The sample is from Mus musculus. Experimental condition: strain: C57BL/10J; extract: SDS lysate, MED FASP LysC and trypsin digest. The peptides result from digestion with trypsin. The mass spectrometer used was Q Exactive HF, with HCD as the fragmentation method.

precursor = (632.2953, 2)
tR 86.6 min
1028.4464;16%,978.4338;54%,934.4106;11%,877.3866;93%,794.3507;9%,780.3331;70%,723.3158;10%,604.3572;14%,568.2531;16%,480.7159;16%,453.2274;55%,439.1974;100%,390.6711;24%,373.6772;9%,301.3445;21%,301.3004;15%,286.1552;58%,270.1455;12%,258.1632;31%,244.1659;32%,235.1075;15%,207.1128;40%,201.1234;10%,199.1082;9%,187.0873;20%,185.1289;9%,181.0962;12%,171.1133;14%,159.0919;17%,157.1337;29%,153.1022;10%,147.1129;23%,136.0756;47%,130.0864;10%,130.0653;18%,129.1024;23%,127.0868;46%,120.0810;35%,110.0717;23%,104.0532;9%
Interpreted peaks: imm M 104.0532, imm F 120.0810, imm W 159.0919, internal TP-CO 171.1133, internal TP-H2O 181.0962, internal TP 199.1082, a(2) 258.1632, b(2) 286.1552, y(6)++ 390.6711, y(7)++ 439.1974, y(3) 453.2274, y(8)-H2O++ 480.7159, y(4) 568.2531, y(6) 780.3331, y(7) 877.3866, y(8) 978.4338
Suggested sequence: VWTPPDDFRM, probability 99%
PTMs: none | Formula: C58H82N14O16S | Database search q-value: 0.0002 | Protein: Large ribosomal subunit protein uL13m (Mrpl13, Q9D1P0) | Taxon: Mus musculus | Order taken from the database: V1-W2, P5-D6, F8-M10